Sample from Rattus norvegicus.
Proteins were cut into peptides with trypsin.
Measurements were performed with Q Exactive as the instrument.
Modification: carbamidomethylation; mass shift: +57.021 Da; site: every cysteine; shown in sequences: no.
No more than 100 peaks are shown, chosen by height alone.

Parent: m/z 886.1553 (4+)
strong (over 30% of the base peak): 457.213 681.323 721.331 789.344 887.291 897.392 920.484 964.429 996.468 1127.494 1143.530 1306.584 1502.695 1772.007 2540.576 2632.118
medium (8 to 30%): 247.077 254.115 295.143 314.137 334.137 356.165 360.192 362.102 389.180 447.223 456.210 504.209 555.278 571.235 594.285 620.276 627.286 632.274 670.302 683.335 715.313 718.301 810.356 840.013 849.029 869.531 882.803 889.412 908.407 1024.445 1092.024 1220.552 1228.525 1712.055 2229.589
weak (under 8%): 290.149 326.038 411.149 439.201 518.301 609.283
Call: AFDPDTAAVQPYQDQTYQPVYFVSESFNDAK (90%)
Theoretical neutral mass: 3540.5998 Da
Mass error: -2.2 ppm
Explained intensity: 41%
Bonds covered: 12 of 30
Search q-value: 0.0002
Protein: Tyrosine 3-monooxygenase (Th, P04177)
Location: 412-442
Protein's organism: Rattus norvegicus
Neutral mass: 3540.592 Da
Residues the ladder does not order: A1-D3, P4-A7, V9-Q18, P19-V20, N28-K31
Marked peaks: b3+ (334.137), int PVY (360.192), int QPY (389.180), y4+ (447.223), int PDTAA (456.210), int PYQD (504.209), int PDTAAV (555.278), y5+ (594.285), y6+ (681.323), b7+ (718.301), b8+ (789.344), y7+ (810.356), y8+ (897.392), y9+ (996.468), y10+ (1143.530), y11+ (1306.584), y13+ (1502.695)